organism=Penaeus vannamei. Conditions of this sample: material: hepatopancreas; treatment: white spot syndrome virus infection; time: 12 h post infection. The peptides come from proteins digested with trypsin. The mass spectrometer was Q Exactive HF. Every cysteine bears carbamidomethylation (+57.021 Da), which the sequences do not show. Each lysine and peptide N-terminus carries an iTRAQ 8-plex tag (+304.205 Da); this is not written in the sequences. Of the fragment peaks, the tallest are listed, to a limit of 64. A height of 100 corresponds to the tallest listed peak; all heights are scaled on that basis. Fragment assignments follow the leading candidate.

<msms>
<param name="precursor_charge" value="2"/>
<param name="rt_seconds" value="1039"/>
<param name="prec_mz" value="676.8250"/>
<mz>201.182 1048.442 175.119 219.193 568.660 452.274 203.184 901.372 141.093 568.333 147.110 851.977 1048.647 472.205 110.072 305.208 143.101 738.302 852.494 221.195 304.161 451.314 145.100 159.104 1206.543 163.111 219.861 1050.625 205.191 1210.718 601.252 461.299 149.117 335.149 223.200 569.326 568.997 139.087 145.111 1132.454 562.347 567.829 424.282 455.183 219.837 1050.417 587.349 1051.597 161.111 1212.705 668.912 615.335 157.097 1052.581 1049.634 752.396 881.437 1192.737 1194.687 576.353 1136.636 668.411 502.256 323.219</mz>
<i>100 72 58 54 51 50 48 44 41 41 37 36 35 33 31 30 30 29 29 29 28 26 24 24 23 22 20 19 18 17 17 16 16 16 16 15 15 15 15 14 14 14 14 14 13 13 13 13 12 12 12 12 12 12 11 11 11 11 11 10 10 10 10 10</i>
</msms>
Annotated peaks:
175.119 → y1
335.149 → y2
472.205 → y3
601.252 → y4
738.302 → y5
901.372 → y6
452.274 → b1
615.335 → b2
752.396 → b3
881.437 → b4
455.183 → y3-17
424.282 → a1
587.349 → a2
110.072 → imm(H)
305.208 → cleaved tag
Proposed peptide: FYHEHCR, very strong
Formula: C53[13C]7H85N18[15N]O15S
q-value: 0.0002
Precursor neutral mass: 1351.635 Da
Termini: one end was not made by the enzyme
Order not shown by the fragments: none